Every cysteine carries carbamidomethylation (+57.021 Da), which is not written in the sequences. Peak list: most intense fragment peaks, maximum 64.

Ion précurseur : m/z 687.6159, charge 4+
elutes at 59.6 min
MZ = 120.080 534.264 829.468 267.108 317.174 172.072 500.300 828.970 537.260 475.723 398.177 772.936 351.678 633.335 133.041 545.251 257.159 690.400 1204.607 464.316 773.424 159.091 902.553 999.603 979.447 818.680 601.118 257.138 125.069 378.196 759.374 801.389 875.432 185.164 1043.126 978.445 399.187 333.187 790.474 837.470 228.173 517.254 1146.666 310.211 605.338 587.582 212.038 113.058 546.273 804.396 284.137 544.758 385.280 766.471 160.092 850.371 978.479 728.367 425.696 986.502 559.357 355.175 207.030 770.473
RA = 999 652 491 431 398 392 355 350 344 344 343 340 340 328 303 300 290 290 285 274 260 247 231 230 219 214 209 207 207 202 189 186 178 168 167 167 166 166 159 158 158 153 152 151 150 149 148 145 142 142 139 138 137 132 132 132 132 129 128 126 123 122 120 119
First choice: HEPIGVCGQIIPWNFPLVMLIWK, secure, 99%
Elemental formula: C132H199N31O29S2 | Monoisotopic mass: 2746.4491 Da | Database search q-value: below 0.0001 | Source protein: Aldehyde dehydrogenase 1A1 (ALDH1A1, P00352) | Residues: 157-179 | Taxon: Homo sapiens | Observed mass: 2746.434 Da
Peak annotations:
333.187: y2
559.357: y4
690.400: y5
902.553: y7
999.603: y8
500.300: y8(2+)
1146.666: y9
828.970: y13(2+)
267.108: b2
534.264: b5
633.335: b6
317.174: b6(2+)
850.371: b8
425.696: b8(2+)
978.445: b9
546.273: b10(2+)
1204.607: b11
801.389: b14(2+)
537.260: b10-H2O(2+)
605.338: a6
284.137: internal PW
310.211: internal PLV
398.177: internal PWN
545.251: internal PWNF
120.080: F immonium
133.041: C(cam) immonium
159.091: W immonium
829.468: y13(2+) isotope

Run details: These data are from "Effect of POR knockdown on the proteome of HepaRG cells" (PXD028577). The sample material stems from Homo sapiens. Conditions of this sample: strain: HepaRG; material: differentiated HepaRG cells. Proteins were digested with trypsin. Measurements were performed with 6550 iFunnel Q-TOF LC/MS as the instrument.